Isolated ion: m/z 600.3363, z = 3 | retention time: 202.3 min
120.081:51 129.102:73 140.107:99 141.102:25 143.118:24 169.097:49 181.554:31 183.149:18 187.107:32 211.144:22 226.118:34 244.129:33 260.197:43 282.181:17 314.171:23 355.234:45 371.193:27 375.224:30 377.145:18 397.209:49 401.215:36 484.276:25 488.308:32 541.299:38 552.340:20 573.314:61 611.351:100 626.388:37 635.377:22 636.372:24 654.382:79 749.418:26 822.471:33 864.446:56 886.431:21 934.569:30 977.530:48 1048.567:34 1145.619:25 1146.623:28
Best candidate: GLK[+56.0262]EGIPALDNFLDKL
Conf.: 0.90
Modifications: propionylation on K3 | Calculated monoisotopic mass: 1797.9877 Da | Precursor mass error: -0.3 ppm | Matched intensity: 69% | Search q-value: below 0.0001 | From protein: Elongation factor 2 (EEF2, P13639) | Protein positions: 843-858 | Observed mass: 1797.987 Da | Residues the ladder does not order: G1-K3, K15-L16
Matched peaks: b6 654.38; y10++ 573.31; y7 864.45; immonium F 120.08; int EGIP 397.21; int PA 169.10; y8 977.53; b3 355.23; y2 260.20; b5 541.30; a6 626.39; y9 1048.57; int DK 244.13; b8 822.47; y4 488.31; y3 375.22; b11-H2O 1146.62; int K[+56.0262]EG 371.19; y6 749.42; y10 1145.62; int PA-CO 141.10; b4 484.28; b6-H2O 636.37; a2 143.12; int K[+56.0262]E 314.17; int IP 211.14; y5 635.38; int IP-CO 183.15; int DNF 377.15; int IPA 282.18

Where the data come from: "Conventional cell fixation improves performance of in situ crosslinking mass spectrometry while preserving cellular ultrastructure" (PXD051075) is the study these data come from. The study covers Escherichia coli and Homo sapiens. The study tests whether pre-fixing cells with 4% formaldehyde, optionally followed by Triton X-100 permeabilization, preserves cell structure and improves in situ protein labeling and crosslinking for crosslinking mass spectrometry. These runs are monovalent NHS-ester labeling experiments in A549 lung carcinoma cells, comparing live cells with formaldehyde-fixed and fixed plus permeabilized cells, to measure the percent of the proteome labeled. Experimental condition: strain: A549; material: cells; treatment: no fixation; dose: 1 mM labeling reagent; time: 30 min labeling; medium: Ham's F-12K with 10% FBS. Enzymatic digestion was performed using trypsin. Spectra were acquired by HCD fragmentation; the instrument was Orbitrap Eclipse.